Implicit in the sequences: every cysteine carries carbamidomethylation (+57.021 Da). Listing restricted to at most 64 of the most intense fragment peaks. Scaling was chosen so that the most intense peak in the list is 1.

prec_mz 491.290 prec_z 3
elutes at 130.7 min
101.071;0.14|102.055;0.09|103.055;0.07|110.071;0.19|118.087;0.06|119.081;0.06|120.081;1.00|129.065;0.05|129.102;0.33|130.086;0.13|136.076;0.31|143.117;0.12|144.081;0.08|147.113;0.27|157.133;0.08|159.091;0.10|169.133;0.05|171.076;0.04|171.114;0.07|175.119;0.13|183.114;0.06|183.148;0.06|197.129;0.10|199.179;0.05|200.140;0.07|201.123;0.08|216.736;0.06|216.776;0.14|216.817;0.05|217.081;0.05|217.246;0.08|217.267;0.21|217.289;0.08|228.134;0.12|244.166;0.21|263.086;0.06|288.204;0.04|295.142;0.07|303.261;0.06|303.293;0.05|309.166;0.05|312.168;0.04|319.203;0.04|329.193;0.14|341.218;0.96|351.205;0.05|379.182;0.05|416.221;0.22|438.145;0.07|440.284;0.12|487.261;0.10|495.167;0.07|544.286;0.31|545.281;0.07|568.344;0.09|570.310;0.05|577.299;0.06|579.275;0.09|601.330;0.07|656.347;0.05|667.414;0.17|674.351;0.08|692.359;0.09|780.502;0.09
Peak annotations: 147.113 is y1, 244.166 is y2, 341.218 is y3, 171.114 is y3^2, 440.284 is y4, 568.344 is y5, 667.414 is y6, 780.502 is y7, 416.221 is b4, 579.275 is b5, 692.359 is b6, 129.102 is y1-18, 130.086 is y1-17, 171.076 is b2-18, 674.351 is b6-18, 101.071 is Imm-Q, 136.076 is Imm-Y
Leading candidate: TSQVYLIVQVPPK
Est. probability: 99%
Close rivals: -
Modified residues: none
Calculated mass: 1470.8446 Da
Share of listed intensity explained: 42%
Bonds covered: 9 of 12
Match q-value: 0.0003
Organism: Homo sapiens
Neutral mass: 1470.848 Da

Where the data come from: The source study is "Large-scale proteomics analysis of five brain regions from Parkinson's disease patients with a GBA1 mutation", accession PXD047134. Biological source: Homo sapiens. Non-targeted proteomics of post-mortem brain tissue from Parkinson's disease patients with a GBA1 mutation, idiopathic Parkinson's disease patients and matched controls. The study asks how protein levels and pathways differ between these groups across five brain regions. Proteolysis was carried out with trypsin. Tandem mass spectra were obtained on Q Exactive HF by means of HCD fragmentation.